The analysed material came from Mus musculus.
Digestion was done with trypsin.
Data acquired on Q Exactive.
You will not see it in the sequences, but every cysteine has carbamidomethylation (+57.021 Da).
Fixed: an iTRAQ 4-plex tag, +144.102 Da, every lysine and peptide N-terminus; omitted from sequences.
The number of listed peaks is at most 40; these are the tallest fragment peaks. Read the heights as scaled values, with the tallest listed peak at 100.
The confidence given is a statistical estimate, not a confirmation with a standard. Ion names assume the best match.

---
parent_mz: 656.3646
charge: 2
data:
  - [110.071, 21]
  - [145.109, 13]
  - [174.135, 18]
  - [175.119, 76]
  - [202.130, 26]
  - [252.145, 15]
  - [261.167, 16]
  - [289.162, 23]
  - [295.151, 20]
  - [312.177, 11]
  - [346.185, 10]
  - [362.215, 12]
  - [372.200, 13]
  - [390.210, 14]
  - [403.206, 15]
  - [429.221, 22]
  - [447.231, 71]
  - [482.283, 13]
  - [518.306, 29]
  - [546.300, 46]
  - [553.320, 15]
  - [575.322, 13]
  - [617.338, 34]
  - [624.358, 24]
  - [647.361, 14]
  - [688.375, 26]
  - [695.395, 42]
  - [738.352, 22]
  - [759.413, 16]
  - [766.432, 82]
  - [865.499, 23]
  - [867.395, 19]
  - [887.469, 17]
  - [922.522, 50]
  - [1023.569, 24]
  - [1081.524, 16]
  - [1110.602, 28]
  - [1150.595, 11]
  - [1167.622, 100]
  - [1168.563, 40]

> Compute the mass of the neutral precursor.
A neutral mass of 1310.715 Da follows from (m/z − 1.00728) × 2.

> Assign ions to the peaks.
y1 175.119, y2 312.177, y4 482.283, y5 553.320, y6 624.358, y7 695.395, y8 766.432, y9 865.499, y10 922.522, y11 1023.569, y12 1110.602, b1 202.130, b2 289.162, b3 390.210, b4 447.231, b5 546.300, b6 617.338, b7 688.375, b8 759.413, b10 887.469, y2-NH3 295.151, b3-H2O 372.200, b4-H2O 429.221, a1 174.135, a2 261.167, a3 362.215, a5 518.306, parent-H2O++ 647.361, imm(H) 110.071, intact tag 145.109

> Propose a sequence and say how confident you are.
1. GSTGVAAAAGLHR (0.99)

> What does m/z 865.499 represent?
m/z 865.499 is y9: the last 9 residues (VAAAAGLHR), charge 1+.

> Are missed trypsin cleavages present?
None were missed.